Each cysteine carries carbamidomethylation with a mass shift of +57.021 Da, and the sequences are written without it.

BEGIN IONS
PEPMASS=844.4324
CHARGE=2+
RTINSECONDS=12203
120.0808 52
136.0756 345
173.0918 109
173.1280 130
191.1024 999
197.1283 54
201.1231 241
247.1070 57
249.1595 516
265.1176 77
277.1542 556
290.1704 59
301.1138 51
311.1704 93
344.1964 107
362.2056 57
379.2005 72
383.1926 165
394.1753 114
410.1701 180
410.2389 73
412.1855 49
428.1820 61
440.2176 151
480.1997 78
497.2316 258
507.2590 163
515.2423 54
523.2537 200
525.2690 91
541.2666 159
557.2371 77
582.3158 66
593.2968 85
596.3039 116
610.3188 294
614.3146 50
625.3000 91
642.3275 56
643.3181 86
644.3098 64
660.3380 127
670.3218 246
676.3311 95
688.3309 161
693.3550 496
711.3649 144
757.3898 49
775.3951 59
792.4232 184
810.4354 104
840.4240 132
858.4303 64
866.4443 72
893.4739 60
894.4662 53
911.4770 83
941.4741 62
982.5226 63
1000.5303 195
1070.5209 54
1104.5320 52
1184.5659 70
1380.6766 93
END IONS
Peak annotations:
- 191.1024: y2
- 290.1704: y3
- 1000.5303: y10
- 277.1542: b2
- 440.2176: b3
- 541.2666: b4
- 688.3309: b5
- 941.4741: b8
- 1070.5209: b9
- 1184.5659: b10
- 173.0918: y2-18
- 982.5226: y10-18
- 523.2537: b4-18
- 670.3218: b5-18
- 866.4443: b7-18
- 1380.6766: b12-18
- 249.1595: a2
- 660.3380: a5
- 173.1280: int. TV-28
- 197.1283: int. PV
- 201.1231: int. TV
- 247.1070: int. YT-18
- 265.1176: int. YT
- 301.1138: int. GEN
- 344.1964: int. FPV
- 383.1926: int. PVGE
- 394.1753: int. YTF-18
- 410.1701: int. YYT-18
- 412.1855: int. YTF
- 428.1820: int. YYT
- 497.2316: int. PVGEN
- 610.3188: int. PVGENL
- 120.0808: immonium F
- 136.0756: immonium Y
Assignment: LYYTFPVGENLTVTA (0.99)
Elemental formula: C80H118N16O24 | Calculated mass: 1686.8505 Da | Intensity explained: 68% | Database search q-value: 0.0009 | Residues whose order the peaks leave open: L1-Y2, P6-G8, L11-T12, T14-A15

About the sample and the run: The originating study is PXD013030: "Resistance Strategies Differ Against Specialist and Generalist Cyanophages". Conditions of this sample: organism: Synechococcus; treatment: cyanophage infection. enzyme=trypsin. Tandem mass spectra were obtained on Q Exactive by means of HCD fragmentation.